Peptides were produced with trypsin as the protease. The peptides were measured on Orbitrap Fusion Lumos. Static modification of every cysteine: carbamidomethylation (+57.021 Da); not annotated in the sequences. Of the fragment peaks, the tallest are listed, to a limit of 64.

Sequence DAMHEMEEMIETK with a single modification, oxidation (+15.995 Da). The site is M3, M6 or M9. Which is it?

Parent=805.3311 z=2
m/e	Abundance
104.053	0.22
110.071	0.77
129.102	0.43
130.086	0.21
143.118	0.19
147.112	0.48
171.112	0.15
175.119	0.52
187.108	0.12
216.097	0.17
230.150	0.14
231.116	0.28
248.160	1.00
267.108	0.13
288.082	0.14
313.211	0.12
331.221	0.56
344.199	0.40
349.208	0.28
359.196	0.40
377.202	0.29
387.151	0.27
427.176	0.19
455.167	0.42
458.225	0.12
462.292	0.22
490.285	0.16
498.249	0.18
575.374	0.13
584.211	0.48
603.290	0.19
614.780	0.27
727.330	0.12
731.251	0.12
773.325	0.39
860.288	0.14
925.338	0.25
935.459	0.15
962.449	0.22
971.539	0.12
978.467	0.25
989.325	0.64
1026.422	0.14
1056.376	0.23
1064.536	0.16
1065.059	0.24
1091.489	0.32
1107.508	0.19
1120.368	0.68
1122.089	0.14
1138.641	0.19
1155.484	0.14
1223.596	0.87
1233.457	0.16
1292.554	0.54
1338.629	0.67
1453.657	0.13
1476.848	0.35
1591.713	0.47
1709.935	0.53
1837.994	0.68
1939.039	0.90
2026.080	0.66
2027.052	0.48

The modification is on M6: DAMHEM(+15.99)EEMIETK. M6 fits b4 at 455.167, b5 at 584.211 and y10 at 1292.554; the alternative, M3, fails to. b6 at 731.251, b7 at 860.288 and b8 at 989.325 can be matched with the modification on M6, but not with it on M9.

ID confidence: firm, 99%
Annotated peaks: immonium M = 104.053 | immonium H = 110.071 | y1-H2O = 129.102 | y1-NH3 = 130.086 | y1 = 147.112 | y2-H2O = 230.150 | y2 = 248.160 | y3-H2O = 359.196 | y3 = 377.202 | a4 = 427.176 | b4 = 455.167 | y4 = 490.285 | b5 = 584.211 | b6 = 731.251 | parent-CH4SO++ = 773.325 | b7 = 860.288 | b8-CH4SO = 925.338 | y8-CH4SO = 962.449 | b8 = 989.325 | b9-CH4SO = 1056.376 | y9-CH4SO = 1091.489 | b9 = 1120.368 | y9 = 1155.484 | b10 = 1233.457 | y10 = 1292.554